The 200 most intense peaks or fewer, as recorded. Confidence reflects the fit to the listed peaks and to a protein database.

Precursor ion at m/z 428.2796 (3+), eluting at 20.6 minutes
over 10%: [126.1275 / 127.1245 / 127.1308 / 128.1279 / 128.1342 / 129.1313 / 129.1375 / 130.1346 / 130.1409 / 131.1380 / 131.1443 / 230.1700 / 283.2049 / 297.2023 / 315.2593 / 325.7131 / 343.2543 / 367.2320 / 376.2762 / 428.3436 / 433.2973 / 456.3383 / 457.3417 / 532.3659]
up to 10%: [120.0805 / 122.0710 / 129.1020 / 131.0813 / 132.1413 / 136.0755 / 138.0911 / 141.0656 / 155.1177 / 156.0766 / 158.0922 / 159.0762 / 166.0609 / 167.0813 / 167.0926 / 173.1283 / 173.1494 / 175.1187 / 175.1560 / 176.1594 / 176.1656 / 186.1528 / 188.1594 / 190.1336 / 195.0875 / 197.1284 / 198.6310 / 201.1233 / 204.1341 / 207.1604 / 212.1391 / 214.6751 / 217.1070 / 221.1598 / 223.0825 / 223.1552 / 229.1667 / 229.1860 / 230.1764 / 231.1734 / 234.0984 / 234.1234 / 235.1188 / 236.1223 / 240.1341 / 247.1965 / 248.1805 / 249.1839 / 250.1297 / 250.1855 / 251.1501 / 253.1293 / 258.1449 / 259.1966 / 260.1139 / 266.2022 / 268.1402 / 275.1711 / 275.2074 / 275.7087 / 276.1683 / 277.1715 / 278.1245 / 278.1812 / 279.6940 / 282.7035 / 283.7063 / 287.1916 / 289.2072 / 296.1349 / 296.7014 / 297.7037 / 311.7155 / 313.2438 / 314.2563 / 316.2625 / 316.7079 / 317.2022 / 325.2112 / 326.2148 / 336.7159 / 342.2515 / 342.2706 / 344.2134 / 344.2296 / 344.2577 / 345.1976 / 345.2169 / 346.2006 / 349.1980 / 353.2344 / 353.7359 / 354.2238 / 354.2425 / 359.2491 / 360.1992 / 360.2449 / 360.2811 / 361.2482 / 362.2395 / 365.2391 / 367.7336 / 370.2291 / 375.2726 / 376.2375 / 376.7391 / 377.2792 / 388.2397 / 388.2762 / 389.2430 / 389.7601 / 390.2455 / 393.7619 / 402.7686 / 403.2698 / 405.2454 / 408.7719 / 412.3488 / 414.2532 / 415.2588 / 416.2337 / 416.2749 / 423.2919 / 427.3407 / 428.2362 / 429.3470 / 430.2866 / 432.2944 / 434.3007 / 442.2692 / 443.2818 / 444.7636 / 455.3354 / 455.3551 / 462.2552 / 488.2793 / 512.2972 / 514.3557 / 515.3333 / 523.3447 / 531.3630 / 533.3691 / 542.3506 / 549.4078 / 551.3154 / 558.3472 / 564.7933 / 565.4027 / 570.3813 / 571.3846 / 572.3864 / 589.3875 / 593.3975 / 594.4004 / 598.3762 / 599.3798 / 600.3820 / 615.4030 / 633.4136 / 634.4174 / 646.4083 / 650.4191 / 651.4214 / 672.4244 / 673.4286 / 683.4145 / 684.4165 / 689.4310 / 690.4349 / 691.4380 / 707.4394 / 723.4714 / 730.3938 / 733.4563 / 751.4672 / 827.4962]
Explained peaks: 376.28 -> y1; 433.30 -> y2; 532.37 -> y3; 633.41 -> y4; 690.43 -> y5; 827.50 -> y6; 414.25 -> y6²⁺; 343.25 -> b1; 456.34 -> b2; 593.40 -> b3; 297.20 -> b3²⁺; 650.42 -> b4; 325.71 -> b4²⁺; 751.47 -> b5; 376.24 -> b5²⁺; 359.25 -> y1-NH3; 416.27 -> y2-NH3; 514.36 -> y3-H2O; 615.40 -> y4-H2O; 672.42 -> y5-H2O; 336.72 -> y5-H2O²⁺; 405.25 -> y6-H2O²⁺; 316.71 -> b4-H2O²⁺; 733.46 -> b5-H2O; 367.23 -> b5-H2O²⁺; 315.26 -> a1; 565.40 -> a3; 723.47 -> a5; 131.08 -> internal-GT-CO; 141.07 -> internal-GT-H2O; 159.08 -> internal-GT; 167.09 -> internal-HG-CO; 173.13 -> internal-TV-CO; 195.09 -> internal-HG; 201.12 -> internal-TV; 223.16 -> internal-IH-CO; 240.13 -> internal-GTV-H2O; 251.15 -> internal-IH; 258.14 -> internal-GTV; 278.12 -> internal-HGT-H2O; 296.13 -> internal-HGT; 230.17 -> intact tag; 126.13 -> reporter ion; 127.12 -> reporter ion; 127.13 -> reporter ion; 128.13 -> reporter ion; 128.13 -> reporter ion; 129.13 -> reporter ion; 129.14 -> reporter ion; 130.13 -> reporter ion; 130.14 -> reporter ion; 131.14 -> reporter ion; 131.14 -> reporter ion; 132.14 -> reporter ion isotope; 231.17 -> intact tag isotope; 297.70 -> b3²⁺ isotope; 316.26 -> a1 isotope; 326.21 -> b4²⁺ isotope; 344.26 -> b1 isotope; 367.73 -> b5-H2O²⁺ isotope; 376.74 -> b5²⁺ isotope; 377.28 -> y1 isotope; 434.30 -> y2 isotope; 457.34 -> b2 isotope; 533.37 -> y3 isotope; 594.40 -> b3 isotope; 634.42 -> y4 isotope; 651.42 -> b4 isotope; 673.43 -> y5-H2O isotope; 691.44 -> y5 isotope
Call: [+229.1629]-LIHGTVGK[+229.1629], probability 99%
Formula: C53[13C]8H105N13[15N]2O14 | Intensity explained: 77% | Bonds covered: 7 of 7

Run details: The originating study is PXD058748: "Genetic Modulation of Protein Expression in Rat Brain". Organism(s): Rattus norvegicus. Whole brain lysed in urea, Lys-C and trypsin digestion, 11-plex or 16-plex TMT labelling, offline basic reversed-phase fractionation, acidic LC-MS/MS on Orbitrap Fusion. Sample details: material: whole brain. Digestion enzyme: trypsin. Setup: Orbitrap Fusion, HCD.